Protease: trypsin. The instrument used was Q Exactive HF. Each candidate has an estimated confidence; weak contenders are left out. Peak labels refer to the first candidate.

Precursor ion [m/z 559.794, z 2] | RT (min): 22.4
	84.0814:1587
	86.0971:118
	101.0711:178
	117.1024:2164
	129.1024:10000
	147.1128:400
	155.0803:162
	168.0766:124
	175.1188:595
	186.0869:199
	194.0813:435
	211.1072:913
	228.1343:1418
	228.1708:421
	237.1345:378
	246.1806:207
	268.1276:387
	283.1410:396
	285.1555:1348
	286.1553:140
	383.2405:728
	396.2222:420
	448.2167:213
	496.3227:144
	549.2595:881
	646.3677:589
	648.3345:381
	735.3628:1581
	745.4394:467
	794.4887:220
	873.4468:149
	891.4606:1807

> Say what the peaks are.
y1 +R 175.12
y4 +GSE 448.22
y5 +T 549.26
y6 +V 648.33
y7 +S 735.36
y9 +GV 891.46
b2 +VQ 228.13
b3 +G 285.16
y2-H2O 286.16
y9-H2O 873.45
b2-NH3 211.11
b3-NH3 268.13
imm(Q) 101.07

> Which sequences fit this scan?
1. VQGVSVTGSER	99%

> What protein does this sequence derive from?
Aldehyde dehydrogenase family protein (MTE01_23880, A0A4Y3QP49, Microbacterium testaceum), residues 201 to 211 (other genes whose proteins hold it: 3).

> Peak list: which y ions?
y1, y4, y5, y6, y7 and y9.